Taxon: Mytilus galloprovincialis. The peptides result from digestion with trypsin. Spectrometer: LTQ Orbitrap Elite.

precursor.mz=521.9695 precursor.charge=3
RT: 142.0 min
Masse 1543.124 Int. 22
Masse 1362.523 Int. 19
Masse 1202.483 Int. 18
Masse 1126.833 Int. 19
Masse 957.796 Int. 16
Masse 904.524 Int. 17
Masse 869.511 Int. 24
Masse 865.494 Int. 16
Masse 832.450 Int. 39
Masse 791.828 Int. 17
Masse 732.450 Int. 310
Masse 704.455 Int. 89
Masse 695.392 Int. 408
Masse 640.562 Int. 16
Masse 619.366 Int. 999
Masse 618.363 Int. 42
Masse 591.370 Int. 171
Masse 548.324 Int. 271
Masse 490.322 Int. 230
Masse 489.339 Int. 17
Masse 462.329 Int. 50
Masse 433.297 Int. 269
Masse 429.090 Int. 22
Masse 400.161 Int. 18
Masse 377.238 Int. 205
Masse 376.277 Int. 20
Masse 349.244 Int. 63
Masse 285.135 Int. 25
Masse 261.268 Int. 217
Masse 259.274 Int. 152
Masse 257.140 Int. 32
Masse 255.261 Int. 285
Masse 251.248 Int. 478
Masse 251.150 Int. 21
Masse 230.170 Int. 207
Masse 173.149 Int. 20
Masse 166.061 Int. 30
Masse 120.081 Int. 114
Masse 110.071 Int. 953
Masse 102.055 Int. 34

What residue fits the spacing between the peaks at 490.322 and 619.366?
Measured gap 129.044 versus residue mass 129.043: a match to glutamate (E).

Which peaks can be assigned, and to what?
102.055: imm(E), 110.071: imm(H), 120.081: imm(F), 230.170: cleaved tag, 251.150: IH internal, 257.140: HF-CO internal, 285.135: HF internal, 349.244: a1, 376.277: y1, 377.238: b1, 400.161: HFD internal, 433.297: y2, 462.329: a2, 490.322: b2, 548.324: y3, 591.370: a3, 619.366: b3, 695.392: y4, 704.455: a4, 732.450: b4, 832.450: y5, 869.511: b5

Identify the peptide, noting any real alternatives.
(tmt)-FIEIHFDGK(tmt) (99%)

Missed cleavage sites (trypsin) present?
Zero missed sites.

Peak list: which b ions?
b1, b2, b3, b4 and b5.